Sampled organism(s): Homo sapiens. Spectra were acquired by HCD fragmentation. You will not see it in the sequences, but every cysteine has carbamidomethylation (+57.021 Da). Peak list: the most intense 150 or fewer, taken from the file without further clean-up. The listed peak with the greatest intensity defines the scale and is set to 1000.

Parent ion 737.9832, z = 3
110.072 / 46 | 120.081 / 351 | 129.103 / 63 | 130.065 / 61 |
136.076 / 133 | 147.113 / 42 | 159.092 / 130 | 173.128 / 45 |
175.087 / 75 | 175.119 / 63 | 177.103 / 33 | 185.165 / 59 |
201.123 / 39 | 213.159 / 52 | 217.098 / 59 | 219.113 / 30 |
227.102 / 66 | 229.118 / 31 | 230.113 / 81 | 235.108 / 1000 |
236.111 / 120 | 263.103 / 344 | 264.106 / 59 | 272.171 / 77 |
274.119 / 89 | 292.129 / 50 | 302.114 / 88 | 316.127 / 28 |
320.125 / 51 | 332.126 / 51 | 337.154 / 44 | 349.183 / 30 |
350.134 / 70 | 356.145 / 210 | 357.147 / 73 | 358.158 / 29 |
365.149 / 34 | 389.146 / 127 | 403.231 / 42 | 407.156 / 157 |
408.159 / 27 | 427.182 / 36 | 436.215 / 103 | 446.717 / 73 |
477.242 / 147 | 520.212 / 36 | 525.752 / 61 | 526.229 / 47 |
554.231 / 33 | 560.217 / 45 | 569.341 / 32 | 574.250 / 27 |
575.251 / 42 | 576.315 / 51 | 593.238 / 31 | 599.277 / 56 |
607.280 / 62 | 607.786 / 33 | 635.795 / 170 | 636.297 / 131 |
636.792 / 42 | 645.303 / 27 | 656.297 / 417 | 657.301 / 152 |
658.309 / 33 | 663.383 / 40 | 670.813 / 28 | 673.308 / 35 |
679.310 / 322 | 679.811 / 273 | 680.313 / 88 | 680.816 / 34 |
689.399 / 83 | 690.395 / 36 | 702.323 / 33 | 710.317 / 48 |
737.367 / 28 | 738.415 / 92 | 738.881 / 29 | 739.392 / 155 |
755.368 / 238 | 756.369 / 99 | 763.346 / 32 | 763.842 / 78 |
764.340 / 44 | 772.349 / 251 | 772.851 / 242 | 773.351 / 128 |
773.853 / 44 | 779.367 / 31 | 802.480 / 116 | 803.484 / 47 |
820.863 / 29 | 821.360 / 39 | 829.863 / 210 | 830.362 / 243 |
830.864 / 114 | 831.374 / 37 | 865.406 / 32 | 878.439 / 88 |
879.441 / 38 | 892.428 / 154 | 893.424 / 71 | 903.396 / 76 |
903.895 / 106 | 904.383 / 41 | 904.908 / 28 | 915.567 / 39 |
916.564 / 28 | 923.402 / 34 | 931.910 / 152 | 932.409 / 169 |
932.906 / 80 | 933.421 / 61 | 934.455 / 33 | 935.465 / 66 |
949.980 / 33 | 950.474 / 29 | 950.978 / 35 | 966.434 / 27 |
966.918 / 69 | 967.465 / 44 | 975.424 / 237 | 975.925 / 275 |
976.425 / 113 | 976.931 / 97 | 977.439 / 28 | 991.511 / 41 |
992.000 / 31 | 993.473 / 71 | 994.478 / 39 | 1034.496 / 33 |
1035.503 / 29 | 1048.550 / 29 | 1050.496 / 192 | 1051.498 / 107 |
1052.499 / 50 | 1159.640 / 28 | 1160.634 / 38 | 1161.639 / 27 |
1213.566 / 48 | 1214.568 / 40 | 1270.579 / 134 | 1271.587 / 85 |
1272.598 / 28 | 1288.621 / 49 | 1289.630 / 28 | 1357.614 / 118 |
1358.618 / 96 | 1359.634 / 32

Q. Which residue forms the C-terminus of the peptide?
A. It is arginine (R).

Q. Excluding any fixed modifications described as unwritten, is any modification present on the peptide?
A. No, none.

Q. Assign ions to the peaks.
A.
mz,ion
175.119,y(1) +R
349.183,y(3) +SS
436.215,y(4) +S
599.277,y(5) +Y
656.297,y(6) +G
755.368,y(7) +V
892.428,y(8) +H
446.717,y(8)^2+
993.473,y(9) +T
1050.496,y(10) +G
525.752,y(10)^2+
1213.566,y(11) +Y
607.280,y(11)^2+
1270.579,y(12) +G
635.795,y(12)^2+
1357.614,y(13) +S
679.310,y(13)^2+
772.349,y(14)^2+ +W
829.863,y(15)^2+ +D
903.396,y(16)^2+ +F
931.910,y(17)^2+ +G
975.424,y(18)^2+ +S
263.103,b(2) +DF
350.134,b(3) +S
407.156,b(4) +G
763.346,y(14)-H2O^2+
763.842,y(14)-NH3^2+
820.863,y(15)-H2O^2+
923.402,y(17)-NH3^2+
966.918,y(18)-NH3^2+
332.126,b(3)-H2O
389.146,b(4)-H2O
235.108,a(2)
274.119,int WS
292.129,int FSG
302.114,int DW
320.125,int GFD
110.072,immonium H
120.081,immonium F
136.076,immonium Y
159.092,immonium W
236.111,a(2) isotope
264.106,b(2) isotope
408.159,b(4) isotope
607.786,y(11)^2+ isotope
636.297,y(12)^2+ isotope
657.301,y(6) isotope
658.309,y(6) 2nd isotope
679.811,y(13)^2+ isotope
680.313,y(13)^2+ 2nd isotope
680.816,y(13)^2+ 3rd isotope
756.369,y(7) isotope
764.340,y(14)-NH3^2+ isotope
772.851,y(14)^2+ isotope
773.351,y(14)^2+ 2nd isotope
773.853,y(14)^2+ 3rd isotope
821.360,y(15)-H2O^2+ isotope
830.362,y(15)^2+ isotope
830.864,y(15)^2+ 2nd isotope
893.424,y(8) isotope
903.895,y(16)^2+ isotope
932.409,y(17)^2+ isotope
932.906,y(17)^2+ 2nd isotope
975.925,y(18)^2+ isotope
976.425,y(18)^2+ 2nd isotope
976.931,y(18)^2+ 3rd isotope
994.478,y(9) isotope
1051.498,y(10) isotope
1052.499,y(10) 2nd isotope
1214.568,y(11) isotope
1271.587,y(12) isotope
1272.598,y(12) 2nd isotope
1358.618,y(13) isotope

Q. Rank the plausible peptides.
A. DFSGFDWSGYGTHVGYSSSR
Confidence: 99%
Also possible: n/a

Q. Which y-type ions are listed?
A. y1, y3, y4, y5, y6, y7, y8, y9, y10, y11, y12, y13, y14, y15, y16, y17 and y18.

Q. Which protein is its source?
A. Intelectin-1 (ITLN1, Q8WWA0), residues 282 to 301.

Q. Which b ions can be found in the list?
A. b2, b3 and b4.

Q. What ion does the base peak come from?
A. The signal at m/z 235.108 is annotated a(2): the first 2 residues (DF), charge 1+, minus CO.